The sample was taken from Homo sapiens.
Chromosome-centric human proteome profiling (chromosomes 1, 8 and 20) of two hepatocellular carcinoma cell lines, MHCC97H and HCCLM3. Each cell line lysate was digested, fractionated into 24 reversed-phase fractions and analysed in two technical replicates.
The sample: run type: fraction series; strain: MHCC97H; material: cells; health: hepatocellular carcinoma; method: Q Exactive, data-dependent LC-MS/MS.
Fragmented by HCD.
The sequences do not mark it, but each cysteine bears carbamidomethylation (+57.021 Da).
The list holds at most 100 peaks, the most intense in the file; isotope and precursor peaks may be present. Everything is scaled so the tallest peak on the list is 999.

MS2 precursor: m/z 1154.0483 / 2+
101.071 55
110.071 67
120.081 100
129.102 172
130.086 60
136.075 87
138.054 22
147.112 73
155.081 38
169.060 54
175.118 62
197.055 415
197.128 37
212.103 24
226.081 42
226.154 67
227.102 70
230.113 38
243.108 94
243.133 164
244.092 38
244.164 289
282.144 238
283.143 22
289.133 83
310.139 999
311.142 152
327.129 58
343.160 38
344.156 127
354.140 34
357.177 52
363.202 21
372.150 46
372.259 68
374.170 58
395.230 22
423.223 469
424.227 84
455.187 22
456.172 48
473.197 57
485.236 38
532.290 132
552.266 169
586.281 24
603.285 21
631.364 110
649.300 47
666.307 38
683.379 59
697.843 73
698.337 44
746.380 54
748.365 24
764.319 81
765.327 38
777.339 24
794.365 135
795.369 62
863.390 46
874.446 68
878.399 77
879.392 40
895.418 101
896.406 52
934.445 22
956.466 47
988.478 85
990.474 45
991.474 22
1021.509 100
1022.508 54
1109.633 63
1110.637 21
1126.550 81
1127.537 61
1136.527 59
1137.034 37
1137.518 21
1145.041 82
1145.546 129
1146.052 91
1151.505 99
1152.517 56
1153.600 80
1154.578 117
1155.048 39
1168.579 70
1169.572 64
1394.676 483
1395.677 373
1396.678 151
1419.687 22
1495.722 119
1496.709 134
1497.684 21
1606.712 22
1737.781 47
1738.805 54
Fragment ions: {"310.139": "b3-H2O", "1394.676": "y11", "423.223": "b4-H2O", "197.055": "b2-H2O", "1395.677": "y11 isotope", "244.164": "y2", "129.102": "y1-H2O", "552.266": "b5-H2O", "243.133": "internal LE", "311.142": "b3-H2O isotope", "1396.678": "y11 2nd isotope", "794.365": "b7-H2O", "532.290": "y4", "1145.546": "prec-NH3++", "344.156": "internal NQT", "1495.722": "y12", "631.364": "y5", "895.418": "b8-H2O", "1021.509": "y8", "120.081": "immonium F", "243.108": "internal NQ", "1146.052": "prec-NH3++ isotope", "424.227": "b4-H2O isotope", "289.133": "internal CK", "1145.041": "prec-H2O++", "764.319": "internal PEFFQD", "697.843": "y11++", "147.112": "y1", "227.102": "internal PE", "1168.579": "y9", "874.446": "y7", "372.259": "y3", "226.154": "y2-H2O", "1169.572": "y9 isotope", "795.369": "b7-H2O isotope", "130.086": "y1-NH3", "374.170": "internal PEF", "473.197": "internal ENQT", "101.071": "immonium Q", "1022.508": "y8 isotope", "746.380": "y6", "896.406": "b8-NH3", "357.177": "internal LEN", "649.300": "internal PEFFQ", "372.150": "internal ENQ", "990.474": "y16++", "226.081": "internal EN-H2O", "244.092": "internal EN", "230.113": "internal QT", "765.327": "internal PEFFQD isotope", "485.236": "internal LENQ", "343.160": "internal QDV", "666.307": "b6-H2O", "354.140": "internal ENQ-H2O", "748.365": "y12++", "212.103": "internal QT-H2O"}
Ranking:
* [Acetyl]-DGLLENQTPEFFQDVCKPK - almost certain
Elemental formula: C102H155N25O34S
Theoretical neutral mass: 2306.0889 Da
Precursor mass error: -3.0 ppm
Share of listed intensity explained: 75%
Bonds covered: 12 of 18
Protein: Fatty acid synthase (FASN, P49327)
Location: 1977-1995
Species: Homo sapiens
Neutral mass: 2306.082 Da